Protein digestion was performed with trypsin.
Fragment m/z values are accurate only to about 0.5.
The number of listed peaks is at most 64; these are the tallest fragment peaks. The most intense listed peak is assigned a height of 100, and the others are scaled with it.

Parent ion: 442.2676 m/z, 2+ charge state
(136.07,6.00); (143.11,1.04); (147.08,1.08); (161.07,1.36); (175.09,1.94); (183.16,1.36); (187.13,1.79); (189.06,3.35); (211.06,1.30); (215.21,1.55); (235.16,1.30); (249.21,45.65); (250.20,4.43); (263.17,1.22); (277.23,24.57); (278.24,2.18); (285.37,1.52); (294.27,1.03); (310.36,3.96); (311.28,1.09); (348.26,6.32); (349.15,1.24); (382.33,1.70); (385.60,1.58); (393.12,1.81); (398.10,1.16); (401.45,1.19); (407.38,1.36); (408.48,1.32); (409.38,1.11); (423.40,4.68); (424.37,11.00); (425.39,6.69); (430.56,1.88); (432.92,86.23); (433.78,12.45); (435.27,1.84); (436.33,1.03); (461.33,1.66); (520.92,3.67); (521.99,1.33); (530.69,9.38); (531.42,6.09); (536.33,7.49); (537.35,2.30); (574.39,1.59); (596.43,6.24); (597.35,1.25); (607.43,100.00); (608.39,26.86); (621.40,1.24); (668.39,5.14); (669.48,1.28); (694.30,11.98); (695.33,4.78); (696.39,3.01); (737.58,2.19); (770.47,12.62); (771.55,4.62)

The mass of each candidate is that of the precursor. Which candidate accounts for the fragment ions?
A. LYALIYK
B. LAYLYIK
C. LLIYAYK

A: LYALIYK. Counting the matched b and y ions gives 12 for A, 8 for B and 6 for C.

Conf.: confident, 99%
Assigned peaks:
- y2+, 310.36
- y3+, 423.40
- y4+, 536.33
- y5+, 607.43
- y6+, 770.47
- b2+, 277.23
- b3+, 348.26
- b6+, 737.58
- a2+, 249.21
- prec-H2O++, 432.92
- Imm-Y, 136.07
- y4+ isotope, 537.35
- y5+ isotope, 608.39
- y6+ isotope, 771.55